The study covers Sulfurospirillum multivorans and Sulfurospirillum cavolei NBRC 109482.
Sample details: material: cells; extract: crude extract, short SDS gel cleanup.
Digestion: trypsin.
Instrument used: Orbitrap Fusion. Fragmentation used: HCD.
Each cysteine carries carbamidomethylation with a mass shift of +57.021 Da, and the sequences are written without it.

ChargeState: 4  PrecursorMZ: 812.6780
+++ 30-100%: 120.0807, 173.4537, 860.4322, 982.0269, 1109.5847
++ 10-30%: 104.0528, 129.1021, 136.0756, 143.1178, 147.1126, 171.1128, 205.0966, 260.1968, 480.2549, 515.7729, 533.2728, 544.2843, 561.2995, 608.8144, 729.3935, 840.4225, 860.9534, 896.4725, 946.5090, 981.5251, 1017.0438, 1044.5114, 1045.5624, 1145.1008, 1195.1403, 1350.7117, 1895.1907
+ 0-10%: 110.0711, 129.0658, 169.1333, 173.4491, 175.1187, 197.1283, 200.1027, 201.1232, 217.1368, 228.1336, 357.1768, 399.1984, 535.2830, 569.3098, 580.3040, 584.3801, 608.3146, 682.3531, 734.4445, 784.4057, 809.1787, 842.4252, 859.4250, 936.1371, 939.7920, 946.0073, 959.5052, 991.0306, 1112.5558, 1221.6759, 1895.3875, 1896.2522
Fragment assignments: 147.1126: y1, 260.1968: y2, 734.4445: y6, 1221.6759: y10, 1350.7117: y11, 860.9534: y15(2+), 896.4725: y16(2+), 946.0073: y17(2+), 981.5251: y18(2+), 1017.0438: y19(2+), 1045.5624: y20(2+), 1109.5847: y22(2+), 1145.1008: y23(2+), 205.0966: b2, 533.2728: b6, 729.3935: b8, 860.4322: b9, 959.5052: b10, 129.1021: y1-18, 842.4252: b9-18, 129.0658: int. AG, 143.1178: int. VA-28, 169.1333: int. PV-28, 171.1128: int. VA, 197.1283: int. PV, 200.1027: int. AGA, 228.1336: int. VAG, 104.0528: Imm-M, 120.0807: Imm-F, 982.0269: y18(2+) iso1
Peptide candidates:
1. FGVSAAPVMVAGAGAAVAAEAVEEKTEFDVILK: 0.99
Elemental formula: C146H235N35O46S
Share of listed intensity explained: 53%
Cleavages seen: 17 of 32
Source protein: Large ribosomal subunit protein bL12 (rplL, A0AA86DYU0)
Position in protein: 31-63
Residues whose order the peaks leave open: F1-G2, V3-A6, P7-V8, G12-A13, A19-V22, E24-E27, F28-I31